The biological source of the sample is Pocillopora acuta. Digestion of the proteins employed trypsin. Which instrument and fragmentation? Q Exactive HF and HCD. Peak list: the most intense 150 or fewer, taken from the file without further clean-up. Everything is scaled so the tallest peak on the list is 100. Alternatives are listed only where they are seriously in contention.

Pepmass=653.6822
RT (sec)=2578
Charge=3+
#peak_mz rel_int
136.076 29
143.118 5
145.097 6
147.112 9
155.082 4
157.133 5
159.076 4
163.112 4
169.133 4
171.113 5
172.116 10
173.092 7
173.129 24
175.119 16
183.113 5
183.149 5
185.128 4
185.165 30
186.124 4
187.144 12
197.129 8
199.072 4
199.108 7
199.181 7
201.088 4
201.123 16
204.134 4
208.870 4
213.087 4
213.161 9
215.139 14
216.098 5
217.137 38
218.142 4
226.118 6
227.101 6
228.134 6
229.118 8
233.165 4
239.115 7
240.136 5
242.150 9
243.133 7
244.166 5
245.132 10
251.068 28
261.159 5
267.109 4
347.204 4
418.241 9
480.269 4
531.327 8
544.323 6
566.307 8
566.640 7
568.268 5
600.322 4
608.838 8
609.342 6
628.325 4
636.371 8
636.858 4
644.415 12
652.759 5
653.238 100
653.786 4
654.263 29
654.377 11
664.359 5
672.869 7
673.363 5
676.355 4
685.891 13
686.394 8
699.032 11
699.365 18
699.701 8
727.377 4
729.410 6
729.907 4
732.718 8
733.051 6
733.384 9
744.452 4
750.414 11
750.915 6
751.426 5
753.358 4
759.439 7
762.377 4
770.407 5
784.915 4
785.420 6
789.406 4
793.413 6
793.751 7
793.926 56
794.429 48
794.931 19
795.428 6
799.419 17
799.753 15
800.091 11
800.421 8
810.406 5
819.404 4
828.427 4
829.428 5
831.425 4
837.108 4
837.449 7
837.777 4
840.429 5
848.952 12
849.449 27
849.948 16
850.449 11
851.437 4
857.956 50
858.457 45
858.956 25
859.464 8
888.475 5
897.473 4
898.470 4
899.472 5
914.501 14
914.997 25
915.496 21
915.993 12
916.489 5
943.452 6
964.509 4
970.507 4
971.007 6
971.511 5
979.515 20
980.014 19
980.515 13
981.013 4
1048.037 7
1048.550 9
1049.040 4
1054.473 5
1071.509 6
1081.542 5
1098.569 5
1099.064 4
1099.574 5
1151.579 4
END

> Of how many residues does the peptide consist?
Residues: 17.

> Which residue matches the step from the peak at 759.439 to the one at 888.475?
The residue matching the gap of 129.036 is glutamate (E), residue mass 129.043.

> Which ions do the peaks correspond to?
175.119: y1
217.137: a2
218.142: a2 isotope
245.132: b2
347.204: y3
418.241: y4
531.327: y5
644.415: y6
685.891: y12 2+
686.394: y12 2+ isotope
750.414: y13 2+
750.915: y13 2+ isotope
759.439: y7
784.915: y14-H2O 2+
785.420: y14-NH3 2+
793.926: y14 2+
794.429: y14 2+ isotope
794.931: y14 2+ 2nd isotope
795.428: y14 2+ 3rd isotope
848.952: y15-H2O 2+
849.449: y15-NH3 2+
849.948: y15-NH3 2+ isotope
850.449: y15-NH3 2+ 2nd isotope
857.956: y15 2+
858.457: y15 2+ isotope
858.956: y15 2+ 2nd isotope
859.464: y15 2+ 3rd isotope
888.475: y8
914.501: y16 2+
914.997: y16 2+ isotope
915.496: y16 2+ 2nd isotope
915.993: y16 2+ 3rd isotope

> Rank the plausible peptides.
MLQSEVNRLEDLLAATR, 0.99

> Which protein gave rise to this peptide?
Rootletin-like coiled-coil domain-containing protein (pdam_00009995, A0A3M6V0K0, Pocillopora damicornis), residues 72 to 88.

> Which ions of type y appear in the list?
y1, y3, y4, y5, y6, y7, y8, y12, y13, y14, y15 and y16.

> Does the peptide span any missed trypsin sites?
Missed after R8; count 1.

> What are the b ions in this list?
b2.